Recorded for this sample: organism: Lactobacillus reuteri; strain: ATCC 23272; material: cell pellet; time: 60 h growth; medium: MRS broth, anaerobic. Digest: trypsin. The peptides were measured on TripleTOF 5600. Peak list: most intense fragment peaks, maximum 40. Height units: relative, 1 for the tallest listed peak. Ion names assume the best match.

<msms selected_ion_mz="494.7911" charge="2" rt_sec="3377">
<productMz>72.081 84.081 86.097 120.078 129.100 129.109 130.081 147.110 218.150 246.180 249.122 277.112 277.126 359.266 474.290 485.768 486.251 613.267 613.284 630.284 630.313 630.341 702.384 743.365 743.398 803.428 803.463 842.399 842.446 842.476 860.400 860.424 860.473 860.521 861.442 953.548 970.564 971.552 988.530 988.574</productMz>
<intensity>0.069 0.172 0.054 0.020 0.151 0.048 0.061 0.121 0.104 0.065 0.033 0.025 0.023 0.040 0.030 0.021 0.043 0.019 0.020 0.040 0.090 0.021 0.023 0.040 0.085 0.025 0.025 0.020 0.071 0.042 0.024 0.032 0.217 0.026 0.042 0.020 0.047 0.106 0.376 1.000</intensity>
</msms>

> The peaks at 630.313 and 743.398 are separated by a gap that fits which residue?
It works out to 113.085, which fits leucine or isoleucine (L/I) (residue mass 113.084).

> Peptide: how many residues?
It has 9 residues.

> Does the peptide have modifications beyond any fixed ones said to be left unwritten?
No, nothing to report.

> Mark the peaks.
988.57 (precursor), 860.47 (y_8), 84.08 (Imm-K-NH3), 129.10 (y_1-H2O), 147.11 (y_1), 630.31 (b_6), 743.40 (b_7), 72.08 (Imm-V), 246.18 (y_2), 130.08 (y_1-NH3), 86.10 (Imm-L/I), 842.48 (b_8), 359.27 (y_3), 474.29 (y_4), 803.46 (y_7), 702.38 (y_6), 485.77 (precursor-H2O 2+), 613.28 (b_6-NH3)

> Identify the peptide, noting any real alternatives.
KGTVEDIVK - 99%

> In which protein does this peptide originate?
Iron-containing alcohol dehydrogenase (Lreu_0030, A5VHI2, Limosilactobacillus reuteri), residues 372 to 380.

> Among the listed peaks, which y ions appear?
y1, y2, y3, y4, y6, y7 and y8.

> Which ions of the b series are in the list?
b6, b7 and b8.

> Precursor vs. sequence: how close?
That is an error of +7.7 ppm, since the calculated m/z is 494.7873.